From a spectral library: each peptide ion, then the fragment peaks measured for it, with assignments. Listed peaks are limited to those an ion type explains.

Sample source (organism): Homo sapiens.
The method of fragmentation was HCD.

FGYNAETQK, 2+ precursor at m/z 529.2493
mass:120.081 | h:100 | ion:immonium F
mass:129.102 | h:11 | ion:y1-H2O
mass:130.086 | h:7 | ion:y1-NH3
mass:136.076 | h:76 | ion:immonium Y
mass:147.112 | h:9 | ion:y1
mass:177.102 | h:17 | ion:a2
mass:186.087 | h:5 | ion:int(NA)
mass:193.098 | h:9 | ion:int(GY-CO)
mass:201.087 | h:1 | ion:int(AE)
mass:205.097 | h:19 | ion:b2
mass:221.092 | h:2 | ion:int(GY)
mass:230.113 | h:6 | ion:int(TQ)
mass:257.160 | h:5 | ion:y2-H2O
mass:258.144 | h:12 | ion:y2-NH3
mass:275.171 | h:8 | ion:y2
mass:278.113 | h:10 | ion:int(YN)
mass:315.128 | h:2 | ion:int(NAE)
mass:335.134 | h:4 | ion:int(GYN)
mass:358.208 | h:2 | ion:y3-H2O
mass:368.159 | h:2 | ion:b3
mass:376.218 | h:28 | ion:y3
mass:406.173 | h:2 | ion:int(GYNA)
mass:418.691 | h:2 | ion:y7-NH3^2
mass:465.177 | h:2 | ion:b4-NH3
mass:487.251 | h:6 | ion:y4-H2O
mass:505.262 | h:15 | ion:y4
mass:536.213 | h:1 | ion:b5-NH3
mass:558.290 | h:2 | ion:y5-H2O
mass:576.298 | h:31 | ion:y5
mass:673.316 | h:10 | ion:y6-NH3
mass:690.340 | h:42 | ion:y6
mass:853.403 | h:26 | ion:y7
mass:892.420 | h:1 | ion:y8-H2O
mass:893.404 | h:4 | ion:y8-NH3
mass:910.424 | h:35 | ion:y8
Assignment confidence: firm

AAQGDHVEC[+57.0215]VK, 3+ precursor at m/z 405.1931
mass:110.071 | h:27 | ion:immonium H
mass:115.087 | h:100 | ion:a2
mass:129.103 | h:74 | ion:y1-H2O
mass:130.087 | h:47 | ion:y1-NH3
mass:133.043 | h:21 | ion:immonium C(cam)
mass:143.082 | h:39 | ion:b2
mass:147.113 | h:72 | ion:y1
mass:200.104 | h:20 | ion:int(AQ)
mass:246.182 | h:24 | ion:y2
mass:290.081 | h:7 | ion:int(EC[+57.0215])
mass:310.115 | h:25 | ion:int(GDH)
mass:386.196 | h:32 | ion:y6^2
mass:389.150 | h:12 | ion:int(VEC[+57.0215])
mass:409.185 | h:8 | ion:int(GDHV)
mass:463.213 | h:10 | ion:y8-H2O^2
mass:472.219 | h:21 | ion:y8^2
mass:517.245 | h:20 | ion:y4-H2O
mass:527.243 | h:25 | ion:y9-H2O^2
mass:527.736 | h:57 | ion:y9-NH3^2
mass:535.255 | h:42 | ion:y4
mass:571.767 | h:11 | ion:y10^2
mass:634.324 | h:38 | ion:y5
mass:771.384 | h:15 | ion:y6
mass:943.433 | h:20 | ion:y8
Assignment confidence: firm